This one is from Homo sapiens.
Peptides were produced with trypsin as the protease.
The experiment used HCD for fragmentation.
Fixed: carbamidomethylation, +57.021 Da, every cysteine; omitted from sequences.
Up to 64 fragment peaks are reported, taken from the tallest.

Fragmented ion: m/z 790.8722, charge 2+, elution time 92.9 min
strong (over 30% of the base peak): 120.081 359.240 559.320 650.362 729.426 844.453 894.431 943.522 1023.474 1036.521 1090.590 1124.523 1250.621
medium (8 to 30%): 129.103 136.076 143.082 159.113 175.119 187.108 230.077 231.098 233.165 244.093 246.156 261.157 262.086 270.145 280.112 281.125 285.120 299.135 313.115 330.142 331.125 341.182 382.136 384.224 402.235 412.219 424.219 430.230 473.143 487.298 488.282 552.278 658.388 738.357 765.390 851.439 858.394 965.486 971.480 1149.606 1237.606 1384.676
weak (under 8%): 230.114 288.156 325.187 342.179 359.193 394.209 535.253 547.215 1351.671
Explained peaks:
175.119: y1 +R
246.156: y2 +A
359.240: y3 +L
488.282: y4 +E
559.320: y5 +A
658.388: y6 +V
729.426: y7 +A
844.453: y8 +D
943.522: y9 +V
1090.590: y10 +F
1250.621: y11 +C
1351.671: y12 +T
230.077: b2 +N(deam)N
331.125: b3 +T
313.115: b3-H2O
473.143: b4-H2O
262.086: int(TC)
120.081: Imm-F
Match: N(deam)NTCFVDAVAELAR
Estimated probability: 0.55
Next best: NN(deam)TCFVDAVAELAR (0.45)
Positional isomers that this scan does not fully resolve.
Source protein: Protein-arginine deiminase type-3 (PADI3, Q9ULW8)
Residues: 315-328
Species: Homo sapiens
Precursor neutral mass: 1579.730 Da
Likely interfering peptide: AASSLLANLWQYNK, charge 2, m/z 789.92; its peaks: b2 143.082, b3 230.114, y2 261.157, y3 424.219, b5 430.230, y4 552.278, y5 738.357, y6 851.439, y7 965.486, y8 1036.521, y9 1149.606